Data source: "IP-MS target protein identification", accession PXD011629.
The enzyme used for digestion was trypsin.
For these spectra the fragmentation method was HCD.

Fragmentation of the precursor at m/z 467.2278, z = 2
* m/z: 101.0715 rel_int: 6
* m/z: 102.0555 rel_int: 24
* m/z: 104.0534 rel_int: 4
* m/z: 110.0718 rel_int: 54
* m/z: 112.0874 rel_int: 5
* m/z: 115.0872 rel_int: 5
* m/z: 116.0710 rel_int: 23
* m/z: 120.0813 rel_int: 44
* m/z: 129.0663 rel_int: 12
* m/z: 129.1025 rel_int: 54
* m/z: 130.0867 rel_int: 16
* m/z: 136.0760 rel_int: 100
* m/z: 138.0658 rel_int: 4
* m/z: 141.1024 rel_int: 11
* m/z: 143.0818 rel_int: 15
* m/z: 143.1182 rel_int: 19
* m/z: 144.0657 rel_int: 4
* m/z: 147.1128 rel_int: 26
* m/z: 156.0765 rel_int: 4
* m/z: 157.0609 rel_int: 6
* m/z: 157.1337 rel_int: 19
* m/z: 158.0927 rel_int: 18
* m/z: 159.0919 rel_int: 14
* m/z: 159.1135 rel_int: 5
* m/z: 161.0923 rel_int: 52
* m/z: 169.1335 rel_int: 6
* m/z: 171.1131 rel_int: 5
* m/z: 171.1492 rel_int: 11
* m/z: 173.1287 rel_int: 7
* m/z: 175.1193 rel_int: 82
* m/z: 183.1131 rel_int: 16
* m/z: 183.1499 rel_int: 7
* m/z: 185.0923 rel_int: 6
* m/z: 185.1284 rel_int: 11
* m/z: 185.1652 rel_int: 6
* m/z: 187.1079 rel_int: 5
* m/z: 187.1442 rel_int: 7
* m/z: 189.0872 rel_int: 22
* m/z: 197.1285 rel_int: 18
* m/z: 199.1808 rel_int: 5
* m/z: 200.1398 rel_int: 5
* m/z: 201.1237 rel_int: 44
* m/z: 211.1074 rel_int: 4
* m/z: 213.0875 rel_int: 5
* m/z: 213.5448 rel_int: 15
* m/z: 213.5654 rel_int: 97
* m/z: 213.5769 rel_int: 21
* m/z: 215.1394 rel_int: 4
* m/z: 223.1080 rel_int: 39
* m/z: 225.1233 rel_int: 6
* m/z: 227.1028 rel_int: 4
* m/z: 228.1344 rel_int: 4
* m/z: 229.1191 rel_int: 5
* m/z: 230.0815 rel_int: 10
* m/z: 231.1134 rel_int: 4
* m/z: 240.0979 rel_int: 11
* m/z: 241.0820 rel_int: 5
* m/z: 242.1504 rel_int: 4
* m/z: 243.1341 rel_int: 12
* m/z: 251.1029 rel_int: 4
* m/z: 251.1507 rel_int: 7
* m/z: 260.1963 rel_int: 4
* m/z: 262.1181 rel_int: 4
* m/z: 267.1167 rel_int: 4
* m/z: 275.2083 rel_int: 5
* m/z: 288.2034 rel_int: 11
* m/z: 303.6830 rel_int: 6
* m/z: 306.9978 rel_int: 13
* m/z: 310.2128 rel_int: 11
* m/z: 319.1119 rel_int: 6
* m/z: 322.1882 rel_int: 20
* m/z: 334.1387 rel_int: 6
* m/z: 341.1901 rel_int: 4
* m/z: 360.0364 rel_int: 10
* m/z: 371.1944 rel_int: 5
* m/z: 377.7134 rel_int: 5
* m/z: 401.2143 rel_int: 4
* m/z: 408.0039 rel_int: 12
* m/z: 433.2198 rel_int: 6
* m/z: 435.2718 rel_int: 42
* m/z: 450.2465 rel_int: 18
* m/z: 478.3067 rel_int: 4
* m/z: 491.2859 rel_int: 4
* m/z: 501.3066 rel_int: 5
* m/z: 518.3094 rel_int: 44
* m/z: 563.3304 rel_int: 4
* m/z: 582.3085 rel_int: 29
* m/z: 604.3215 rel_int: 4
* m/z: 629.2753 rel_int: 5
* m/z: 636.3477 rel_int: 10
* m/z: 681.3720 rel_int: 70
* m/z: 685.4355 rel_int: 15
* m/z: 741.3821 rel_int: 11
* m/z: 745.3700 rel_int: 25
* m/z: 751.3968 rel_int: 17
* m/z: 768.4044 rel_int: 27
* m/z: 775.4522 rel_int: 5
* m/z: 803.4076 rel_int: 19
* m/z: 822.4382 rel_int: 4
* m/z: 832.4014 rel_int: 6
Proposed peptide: TSYM(ox)FLR
Estimated confidence: high
Error: -1.7 ppm | Bonds covered: 6 of 6 | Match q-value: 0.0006 | Precursor neutral mass: 932.441 Da | Order not shown by the fragments: none
Annotation: 104.0534 (immonium M); 112.0874 (immonium R-NH3); 120.0813 (immonium F); 136.0760 (immonium Y); 158.0927 (y1-NH3+); 161.0923 (a2+); 175.1193 (y1+); 189.0872 (b2+); 288.2034 (y2+); 334.1387 (b3-H2O+); 435.2718 (y3+); 518.3094 (y4-CH4SO+); 582.3085 (y4+); 681.3720 (y5-CH4SO+); 745.3700 (y5+); 768.4044 (y6-CH4SO+); 832.4014 (y6+)